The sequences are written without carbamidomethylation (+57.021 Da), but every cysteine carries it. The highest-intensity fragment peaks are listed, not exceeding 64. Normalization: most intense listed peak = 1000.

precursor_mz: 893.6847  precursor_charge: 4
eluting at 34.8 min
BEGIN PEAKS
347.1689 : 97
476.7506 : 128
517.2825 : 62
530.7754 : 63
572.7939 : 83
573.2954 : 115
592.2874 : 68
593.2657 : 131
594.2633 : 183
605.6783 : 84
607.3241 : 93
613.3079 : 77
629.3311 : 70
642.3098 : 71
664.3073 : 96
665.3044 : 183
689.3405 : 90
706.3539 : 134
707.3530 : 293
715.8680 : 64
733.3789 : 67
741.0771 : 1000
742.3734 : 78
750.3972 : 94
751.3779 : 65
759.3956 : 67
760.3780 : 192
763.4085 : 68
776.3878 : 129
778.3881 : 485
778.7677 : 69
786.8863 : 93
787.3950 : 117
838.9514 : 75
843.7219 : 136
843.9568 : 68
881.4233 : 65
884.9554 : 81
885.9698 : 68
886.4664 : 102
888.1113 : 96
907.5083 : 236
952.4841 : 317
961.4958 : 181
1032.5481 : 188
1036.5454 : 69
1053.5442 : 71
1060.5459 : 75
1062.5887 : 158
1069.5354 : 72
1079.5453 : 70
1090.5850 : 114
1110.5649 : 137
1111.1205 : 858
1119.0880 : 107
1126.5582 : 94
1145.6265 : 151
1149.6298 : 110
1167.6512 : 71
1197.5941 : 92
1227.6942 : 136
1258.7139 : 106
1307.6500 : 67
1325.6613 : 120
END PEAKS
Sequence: AALDQGKFNAQIEADMAQASSVGASGTPTFFIN(+0.98)GR
Chance of being right: 85%
Other contenders: anything else (prob. 15%)
Modified residues: deamidation on N33; Matched intensity: 19%; Bonds covered: 10 of 34; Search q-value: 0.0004; Species: Myxococcus xanthus; Precursor neutral mass: 3570.710 Da; Residues whose order the peaks leave open: A1-Q11, E13-D15, M16-V22, G23-A24, P28-F30, F31-I32, N33-R35
Peak labels:
ion	m/z
y3	347.1689
y5	607.3241
y8	952.4841
y8^2	476.7506
y9	1053.5442
y10	1110.5649
y11	1197.5941
y13	1325.6613
b11^2	572.7939
b12^2	629.3311
b15^2	786.8863
y13-H2O	1307.6500
b11-H2O	1126.5582
b11^2 M+1	573.2954
b15^2 M+1	787.3950

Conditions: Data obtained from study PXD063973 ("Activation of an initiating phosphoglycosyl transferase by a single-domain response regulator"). The analysed material came from Myxococcus xanthus DK 1622. Recorded for this sample: strain: DK1622 background; material: cells. Enzyme used for proteolysis: trypsin. Recorded with HCD fragmentation (instrument: Orbitrap Exploris 480).